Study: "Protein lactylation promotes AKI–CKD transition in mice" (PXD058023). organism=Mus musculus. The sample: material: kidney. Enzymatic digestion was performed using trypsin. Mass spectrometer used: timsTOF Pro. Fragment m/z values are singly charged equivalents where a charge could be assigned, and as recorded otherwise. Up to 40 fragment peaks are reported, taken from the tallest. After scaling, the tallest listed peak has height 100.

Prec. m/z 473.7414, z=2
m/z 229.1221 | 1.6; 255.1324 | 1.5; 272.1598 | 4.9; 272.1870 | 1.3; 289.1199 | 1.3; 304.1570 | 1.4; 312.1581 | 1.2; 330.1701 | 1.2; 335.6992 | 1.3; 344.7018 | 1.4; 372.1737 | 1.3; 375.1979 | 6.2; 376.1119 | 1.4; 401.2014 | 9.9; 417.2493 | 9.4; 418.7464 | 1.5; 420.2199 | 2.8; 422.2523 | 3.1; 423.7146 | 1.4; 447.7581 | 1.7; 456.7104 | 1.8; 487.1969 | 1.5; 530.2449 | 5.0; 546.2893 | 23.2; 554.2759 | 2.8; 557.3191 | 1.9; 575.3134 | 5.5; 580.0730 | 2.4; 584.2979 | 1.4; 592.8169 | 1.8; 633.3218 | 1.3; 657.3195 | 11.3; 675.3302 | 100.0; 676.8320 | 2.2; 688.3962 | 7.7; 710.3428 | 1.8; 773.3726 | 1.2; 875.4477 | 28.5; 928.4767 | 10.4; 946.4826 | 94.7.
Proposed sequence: AK[Lactyl]EELER
Conf.: likely, 75%
Could also be: none close
Labelled peaks: b2-NH3 = 255.1324, b2 = 272.1598, y2 = 304.1570, EEL internal = 372.1737, b3 = 401.2014, y3 = 417.2493, b4 = 530.2449, y4 = 546.2893, y5-H2O = 657.3195, y5 = 675.3302, y6 = 875.4477, precursor = 946.4826